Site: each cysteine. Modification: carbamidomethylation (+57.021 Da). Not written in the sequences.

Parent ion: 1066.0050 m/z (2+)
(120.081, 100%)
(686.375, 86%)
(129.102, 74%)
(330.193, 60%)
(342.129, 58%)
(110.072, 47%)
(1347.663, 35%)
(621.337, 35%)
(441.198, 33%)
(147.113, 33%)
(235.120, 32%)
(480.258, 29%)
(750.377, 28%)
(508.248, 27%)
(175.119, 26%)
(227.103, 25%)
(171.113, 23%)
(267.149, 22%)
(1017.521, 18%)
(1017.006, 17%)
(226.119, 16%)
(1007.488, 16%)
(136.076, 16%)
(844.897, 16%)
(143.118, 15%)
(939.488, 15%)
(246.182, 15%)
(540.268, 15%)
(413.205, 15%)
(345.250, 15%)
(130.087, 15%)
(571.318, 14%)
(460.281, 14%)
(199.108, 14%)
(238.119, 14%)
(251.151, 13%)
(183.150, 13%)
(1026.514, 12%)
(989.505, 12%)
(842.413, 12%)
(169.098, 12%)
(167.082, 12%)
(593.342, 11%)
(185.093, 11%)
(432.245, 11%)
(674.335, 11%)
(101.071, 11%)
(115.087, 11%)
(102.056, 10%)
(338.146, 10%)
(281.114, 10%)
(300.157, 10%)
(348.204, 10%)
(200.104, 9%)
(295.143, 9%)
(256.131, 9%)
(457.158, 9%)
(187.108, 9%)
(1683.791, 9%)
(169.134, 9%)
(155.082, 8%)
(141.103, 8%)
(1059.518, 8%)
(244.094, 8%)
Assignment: AVEAHLEKEGS[+79.9663]VDPEDVVK (0.99)
Bonds covered: 10 of 18; Source protein: H/ACA ribonucleoprotein complex subunit 2 (NCU08951, Q1K6L4); Taxon: Neurospora crassa
Ion assignments:
- 102.056: immonium E
- 110.072: immonium H
- 129.102: y1-H2O
- 130.087: y1-NH3
- 143.118: a2
- 147.113: y1
- 171.113: b2
- 246.182: y2
- 300.157: b3
- 338.146: int EAH
- 342.129: int DPE
- 345.250: y3
- 441.198: int VDPE
- 457.158: int DPED
- 460.281: y4
- 480.258: a5
- 508.248: b5
- 540.268: int PEDVV
- 593.342: a6
- 621.337: b6
- 674.335: b13-H3PO4 2+
- 686.375: y6
- 750.377: b7
- 844.897: b16-H3PO4 2+
- 989.505: b9-H2O
- 1017.006: p-H3PO4 2+
- 1026.514: y10-H3PO4
- 1347.663: b13-H3PO4

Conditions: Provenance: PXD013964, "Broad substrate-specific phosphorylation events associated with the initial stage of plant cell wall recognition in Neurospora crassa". The analysed material came from Neurospora crassa. The sample: strain: FGSC 2489; genotype: wild type; medium: Vogel's salts, pre-grown on 2% sucrose; treatment: glucomannodextrins; dose: 2 mM; time: 2 minute; extract: IMAC phosphopeptide enrichment. The protease used was trypsin. Acquisition instrument: Q Exactive.